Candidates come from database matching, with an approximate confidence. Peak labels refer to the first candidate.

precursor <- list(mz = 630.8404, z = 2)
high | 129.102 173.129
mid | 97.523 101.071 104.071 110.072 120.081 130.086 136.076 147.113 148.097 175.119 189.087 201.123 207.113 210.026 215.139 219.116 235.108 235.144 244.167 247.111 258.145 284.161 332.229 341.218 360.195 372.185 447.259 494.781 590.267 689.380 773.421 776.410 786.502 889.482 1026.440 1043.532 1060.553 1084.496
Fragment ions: 147.113 -> y1 | 332.229 -> y3 | 447.259 -> y4 | 689.380 -> y6 | 776.410 -> y7 | 889.482 -> y8 | 1060.553 -> y10 | 201.123 -> b2 | 258.145 -> b3 | 372.185 -> b4 | 129.102 -> y1-H2O | 130.086 -> y1-NH3 | 1043.532 -> y10-NH3 | 173.129 -> a2
Putative peptide: SLGNLSLEDKGK (0.99)
Precursor mass error: -4.7 ppm
Bond coverage: 8 of 11
Neutral mass: 1259.666 Da

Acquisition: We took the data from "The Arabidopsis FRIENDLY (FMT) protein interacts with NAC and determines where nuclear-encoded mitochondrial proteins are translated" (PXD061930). The sample comes from Arabidopsis thaliana. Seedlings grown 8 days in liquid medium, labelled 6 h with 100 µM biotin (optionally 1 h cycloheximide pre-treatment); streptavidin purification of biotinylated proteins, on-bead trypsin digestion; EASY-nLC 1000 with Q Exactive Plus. The sample: material: seedlings; time: 8 days growth, 6 h biotin labelling; medium: liquid medium; extract: streptavidin-purified biotinylated proteins, on-bead trypsin digest. Proteins were digested with trypsin. Spectrometer: Q Exactive Plus.